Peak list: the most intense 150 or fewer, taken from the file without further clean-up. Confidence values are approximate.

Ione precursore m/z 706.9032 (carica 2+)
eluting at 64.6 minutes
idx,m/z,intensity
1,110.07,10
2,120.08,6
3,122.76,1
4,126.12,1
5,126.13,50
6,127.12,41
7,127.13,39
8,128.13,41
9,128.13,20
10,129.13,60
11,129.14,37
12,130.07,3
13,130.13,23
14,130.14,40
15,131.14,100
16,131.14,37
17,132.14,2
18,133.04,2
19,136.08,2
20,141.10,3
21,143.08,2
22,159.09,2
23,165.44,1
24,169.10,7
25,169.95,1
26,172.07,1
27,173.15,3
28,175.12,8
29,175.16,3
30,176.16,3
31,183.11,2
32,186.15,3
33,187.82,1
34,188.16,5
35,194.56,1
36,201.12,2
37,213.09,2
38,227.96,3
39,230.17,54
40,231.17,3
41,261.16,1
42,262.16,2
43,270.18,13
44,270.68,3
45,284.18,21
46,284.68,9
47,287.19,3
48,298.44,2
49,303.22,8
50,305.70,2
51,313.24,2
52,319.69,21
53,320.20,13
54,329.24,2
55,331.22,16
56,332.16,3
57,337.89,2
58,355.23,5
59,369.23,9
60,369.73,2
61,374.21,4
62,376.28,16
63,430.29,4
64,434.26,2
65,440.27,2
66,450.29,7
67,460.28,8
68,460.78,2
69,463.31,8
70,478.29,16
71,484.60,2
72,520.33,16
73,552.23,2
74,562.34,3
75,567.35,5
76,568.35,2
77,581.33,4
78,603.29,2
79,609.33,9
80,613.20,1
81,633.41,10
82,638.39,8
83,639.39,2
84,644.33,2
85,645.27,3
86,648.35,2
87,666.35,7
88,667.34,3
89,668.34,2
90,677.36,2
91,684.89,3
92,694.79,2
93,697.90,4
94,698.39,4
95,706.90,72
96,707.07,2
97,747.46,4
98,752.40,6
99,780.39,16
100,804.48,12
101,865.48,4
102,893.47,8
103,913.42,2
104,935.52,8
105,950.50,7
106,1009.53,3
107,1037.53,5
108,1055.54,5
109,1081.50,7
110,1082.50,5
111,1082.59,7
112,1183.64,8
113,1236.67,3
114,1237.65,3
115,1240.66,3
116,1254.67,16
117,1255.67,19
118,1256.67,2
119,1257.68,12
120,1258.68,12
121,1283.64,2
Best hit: (tmt)-TFMGNLGSK(tmt)
Certainty: 0.99
Not ruled out: nothing close
Elemental formula: C57[13C]8H107N13[15N]2O17S; Monoisotopic mass: 1411.7899 Da; Matched intensity: 71%; Bonds covered: 8 of 8; From protein: Apolipophorins (apolpp, Q9V496); Location: 2020-2028; Observed mass: 1411.792 Da; Termini: one end was not made by the enzyme; Order not fixed by the main ion series: none
Fragment ions: imm(F) 120.08 | reporter ion 126.12 | reporter ion 126.13 | reporter ion 127.12 | reporter ion 127.13 | reporter ion 128.13 | reporter ion 128.13 | reporter ion 129.13 | reporter ion 129.14 | reporter ion 130.13 | reporter ion 130.14 | reporter ion 131.14 | reporter ion 131.14 | reporter ion iso1 132.14 | tag ion 230.17 | tag ion iso1 231.17 | a1 303.22 | b1 331.22 | y1 376.28 | a2 450.29 | b2-H2O 460.28 | y2 463.31 | b2 478.29 | y3 520.33 | a3 581.33 | b3 609.33 | y4 633.41 | b4 666.35 | prec-H2O^2+ 697.90 | prec-NH3^2+ 698.39 | prec^2+ 706.90 | y5 747.46 | a5 752.40 | b5 780.39 | y6 804.48 | a6 865.48 | b6 893.47 | y7 935.52 | b7 950.50 | a8 1009.53 | b8 1037.53 | y8 1082.59

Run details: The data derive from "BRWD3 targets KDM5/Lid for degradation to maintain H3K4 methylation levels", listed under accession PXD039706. The sample under study is from Drosophila melanogaster. Peptides were generated by digestion with trypsin. Instrument = Orbitrap Fusion; fragmentation = HCD.